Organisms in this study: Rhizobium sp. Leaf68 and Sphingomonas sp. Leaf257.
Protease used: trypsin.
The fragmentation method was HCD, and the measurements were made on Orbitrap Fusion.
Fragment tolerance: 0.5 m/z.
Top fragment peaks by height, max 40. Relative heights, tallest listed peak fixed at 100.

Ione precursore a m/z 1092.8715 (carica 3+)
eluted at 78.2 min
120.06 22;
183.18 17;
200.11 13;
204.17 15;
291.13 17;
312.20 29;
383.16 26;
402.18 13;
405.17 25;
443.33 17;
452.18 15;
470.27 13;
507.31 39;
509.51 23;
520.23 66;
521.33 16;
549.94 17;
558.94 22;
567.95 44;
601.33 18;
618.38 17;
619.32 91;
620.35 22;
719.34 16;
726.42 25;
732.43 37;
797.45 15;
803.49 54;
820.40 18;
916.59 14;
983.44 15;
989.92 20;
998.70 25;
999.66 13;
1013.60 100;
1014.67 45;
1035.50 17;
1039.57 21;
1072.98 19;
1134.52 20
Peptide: DRSTSATTTNVFPVDASGAQAGEPIAIVDNSGK (confidence 99%)
Modifications: none; Precursor error: +0.6 ppm; Cleavages seen: 16 of 32; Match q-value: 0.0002; From protein: TonB-dependent receptor (N4G62_03150, A0ABU5LM77); Observed mass: 3275.593 Da
What each peak is: 204.17 = y(2), 291.13 = y(3), 405.17 = y(4), 520.23 = y(5), 619.32 = y(6), 732.43 = y(7), 803.49 = y(8), 916.59 = y(9), 1013.60 = y(10), 507.31 = y(10)++, 998.70 = y(21)++, 618.38 = b(6), 719.34 = b(7), 820.40 = b(8), 1035.50 = b(10), 1134.52 = b(11), 567.95 = b(11)++, 1039.57 = b(21)++, 601.33 = y(6)-H2O or b(6)-NH3, 120.06 = imm(F), 521.33 = y(5) isotope, 620.35 = y(6) isotope, 1014.67 = y(10) isotope